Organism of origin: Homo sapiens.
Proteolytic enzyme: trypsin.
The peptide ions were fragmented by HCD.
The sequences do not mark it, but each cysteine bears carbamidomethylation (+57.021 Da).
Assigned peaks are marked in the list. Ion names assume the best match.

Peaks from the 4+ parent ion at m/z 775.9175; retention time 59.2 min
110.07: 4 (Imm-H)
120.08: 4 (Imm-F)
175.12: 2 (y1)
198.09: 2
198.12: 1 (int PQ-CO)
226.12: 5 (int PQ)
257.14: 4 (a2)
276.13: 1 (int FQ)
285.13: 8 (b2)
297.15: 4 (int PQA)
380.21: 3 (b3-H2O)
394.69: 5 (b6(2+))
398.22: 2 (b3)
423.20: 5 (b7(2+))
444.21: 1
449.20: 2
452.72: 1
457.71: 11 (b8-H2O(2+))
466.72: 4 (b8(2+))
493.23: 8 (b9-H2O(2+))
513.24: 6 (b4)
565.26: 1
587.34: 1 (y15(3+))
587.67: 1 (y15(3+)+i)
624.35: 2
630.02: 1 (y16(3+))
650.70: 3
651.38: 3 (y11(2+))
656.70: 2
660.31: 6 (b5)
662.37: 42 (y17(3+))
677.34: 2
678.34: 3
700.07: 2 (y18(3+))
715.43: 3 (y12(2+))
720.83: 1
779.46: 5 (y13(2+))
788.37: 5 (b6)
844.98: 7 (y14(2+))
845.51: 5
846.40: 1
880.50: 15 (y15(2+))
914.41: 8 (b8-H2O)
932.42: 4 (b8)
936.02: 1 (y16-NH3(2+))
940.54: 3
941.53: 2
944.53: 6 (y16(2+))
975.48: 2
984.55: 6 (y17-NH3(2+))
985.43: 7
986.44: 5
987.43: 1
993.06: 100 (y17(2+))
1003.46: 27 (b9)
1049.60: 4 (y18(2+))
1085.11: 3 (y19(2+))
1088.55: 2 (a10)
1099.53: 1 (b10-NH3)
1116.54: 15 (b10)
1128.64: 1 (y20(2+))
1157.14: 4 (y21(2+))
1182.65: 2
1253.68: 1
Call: HFLDFQGSAIPQAMQKLVVTRLSPNFR
Assignment confidence: 0.99
Other contenders: -
Formula: C141H222N40O37S; Calculated monoisotopic mass: 3099.6440 Da; Explained intensity: 87%; Precursor neutral mass: 3099.641 Da; Order taken from the database: H1-F2, L17-F26